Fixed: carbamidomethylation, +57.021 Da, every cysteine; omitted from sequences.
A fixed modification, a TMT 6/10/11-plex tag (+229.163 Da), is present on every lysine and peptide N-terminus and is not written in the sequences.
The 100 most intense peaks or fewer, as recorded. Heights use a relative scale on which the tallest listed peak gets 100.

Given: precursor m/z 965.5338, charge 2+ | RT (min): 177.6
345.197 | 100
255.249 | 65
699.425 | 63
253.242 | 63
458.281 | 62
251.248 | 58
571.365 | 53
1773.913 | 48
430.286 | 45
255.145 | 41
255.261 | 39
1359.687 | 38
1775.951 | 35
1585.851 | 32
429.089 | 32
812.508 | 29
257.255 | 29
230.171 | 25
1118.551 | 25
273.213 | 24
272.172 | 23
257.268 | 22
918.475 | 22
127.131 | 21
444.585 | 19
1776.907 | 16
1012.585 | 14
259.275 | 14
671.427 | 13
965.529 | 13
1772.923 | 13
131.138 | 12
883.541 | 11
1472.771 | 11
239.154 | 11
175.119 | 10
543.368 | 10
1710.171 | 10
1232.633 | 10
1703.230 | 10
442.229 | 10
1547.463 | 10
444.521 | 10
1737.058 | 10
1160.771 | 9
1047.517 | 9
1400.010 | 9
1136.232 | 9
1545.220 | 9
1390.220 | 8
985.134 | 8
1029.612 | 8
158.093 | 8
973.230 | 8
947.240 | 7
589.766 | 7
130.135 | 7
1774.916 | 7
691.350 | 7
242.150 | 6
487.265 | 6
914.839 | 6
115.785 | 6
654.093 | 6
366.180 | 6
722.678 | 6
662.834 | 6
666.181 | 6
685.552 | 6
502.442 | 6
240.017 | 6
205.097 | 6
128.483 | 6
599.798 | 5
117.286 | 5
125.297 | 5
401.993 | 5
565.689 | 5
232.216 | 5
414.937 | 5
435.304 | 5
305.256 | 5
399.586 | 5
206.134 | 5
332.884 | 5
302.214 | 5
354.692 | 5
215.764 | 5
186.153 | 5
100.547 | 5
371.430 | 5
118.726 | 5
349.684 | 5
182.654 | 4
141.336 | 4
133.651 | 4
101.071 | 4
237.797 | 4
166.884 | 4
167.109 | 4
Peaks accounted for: 175.12 -> y(1), 272.17 -> y(2), 487.27 -> y(4), 691.35 -> y(6), 918.48 -> y(8), 1047.52 -> y(9), 1118.55 -> y(10), 1359.69 -> y(12), 1472.77 -> y(13), 1585.85 -> y(14), 345.20 -> b(1), 458.28 -> b(2), 571.37 -> b(3), 699.43 -> b(4), 812.51 -> b(5), 883.54 -> b(6), 1012.59 -> b(7), 158.09 -> y(1)-NH3, 255.15 -> y(2)-NH3, 430.29 -> a(2), 543.37 -> a(3), 671.43 -> a(4), 965.53 -> precursor++, 205.10 -> int(GF), 242.15 -> int(LQ), 442.23 -> int(QLAE), 101.07 -> immonium Q, 230.17 -> cleaved tag, 127.13 -> reporter ion, 130.14 -> reporter ion, 131.14 -> reporter ion
ID: DLLQLAEQVGFSQPR
Confidence in the match: 0.99
Modified residues: only the fixed ones | Backbone bonds with an ion: 11 of 14 | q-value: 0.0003 | Taxon: Cyprinodon variegatus | Residues the ladder does not order: Q8-V9, G10-F11, S12-Q13

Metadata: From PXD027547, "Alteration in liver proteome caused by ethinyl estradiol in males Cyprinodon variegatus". The sample analysed here came from Cyprinodon variegatus. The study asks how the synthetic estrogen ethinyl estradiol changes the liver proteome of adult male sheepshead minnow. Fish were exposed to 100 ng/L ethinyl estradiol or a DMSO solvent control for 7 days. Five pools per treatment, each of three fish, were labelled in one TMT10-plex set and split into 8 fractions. Experimental condition: run type: fraction series; material: liver; sex: male; TMT mix: 5 ethinyl estradiol 100 ng/L pools and 5 solvent control (DMSO) pools; time: 7 days exposure. Enzyme used for proteolysis: trypsin. Instrument | LTQ Orbitrap Elite.